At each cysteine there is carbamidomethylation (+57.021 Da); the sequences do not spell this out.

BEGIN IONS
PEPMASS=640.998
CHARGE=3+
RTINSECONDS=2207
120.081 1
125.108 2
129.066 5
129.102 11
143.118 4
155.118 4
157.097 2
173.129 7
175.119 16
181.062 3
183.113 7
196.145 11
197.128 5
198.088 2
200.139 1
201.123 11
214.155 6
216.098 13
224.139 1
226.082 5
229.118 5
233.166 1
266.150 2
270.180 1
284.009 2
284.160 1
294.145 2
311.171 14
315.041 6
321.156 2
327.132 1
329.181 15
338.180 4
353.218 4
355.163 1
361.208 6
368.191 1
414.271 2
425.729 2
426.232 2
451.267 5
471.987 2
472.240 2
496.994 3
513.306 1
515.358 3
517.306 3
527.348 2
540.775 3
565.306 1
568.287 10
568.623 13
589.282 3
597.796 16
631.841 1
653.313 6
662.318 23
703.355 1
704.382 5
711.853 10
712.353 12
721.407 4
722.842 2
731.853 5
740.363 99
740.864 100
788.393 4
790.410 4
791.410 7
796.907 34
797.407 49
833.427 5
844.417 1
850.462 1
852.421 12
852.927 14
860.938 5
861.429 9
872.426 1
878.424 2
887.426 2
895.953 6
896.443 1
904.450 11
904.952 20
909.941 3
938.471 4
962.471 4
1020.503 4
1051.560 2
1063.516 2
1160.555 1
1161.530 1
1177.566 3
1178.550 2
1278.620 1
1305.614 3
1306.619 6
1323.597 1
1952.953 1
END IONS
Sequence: LSQIGVENTEENRRLY
Confidence in the match: confident
Elemental formula: C81H133N25O29
Intensity explained: 73%
Bond coverage: 11 of 15
Protein's organism: Homo sapiens
Neutral mass: 1919.972 Da
Fragment matches: 129.102 is internal GV-CO, 157.097 is internal GV, 173.129 is a2+, 183.113 is b2-H2O+, 198.088 is internal SQ-H2O, 201.123 is b2+, 216.098 is internal SQ, 229.118 is internal VE, 270.180 is internal IGV, 311.171 is b3-H2O+, 329.181 is b3+, 361.208 is y5++, 425.729 is y6++, 451.267 is y3+, 540.775 is y8++, 589.282 is y9-NH3++, 597.796 is y9++, 653.313 is y10-H2O++, 662.318 is y10++, 704.382 is y5-NH3+, 711.853 is y11++, 712.353 is y11++ 13C, 721.407 is y5+, 731.853 is y12-NH3++, 740.363 is y12++, 740.864 is y12++ 13C, 788.393 is y13-NH3++, 796.907 is y13++, 797.407 is y13++ 13C, 833.427 is y6-NH3+, 850.462 is y6+, 852.421 is y14-NH3++, 852.927 is y14-NH3++ 13C, 860.938 is y14++, 904.450 is y15++, 904.952 is y15++ 13C, 962.471 is y7-NH3+, 1063.516 is y8-NH3+, 1177.566 is y9-NH3+, 1305.614 is y10-H2O+

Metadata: Sample organism: Homo sapiens. Fragmentation by HCD.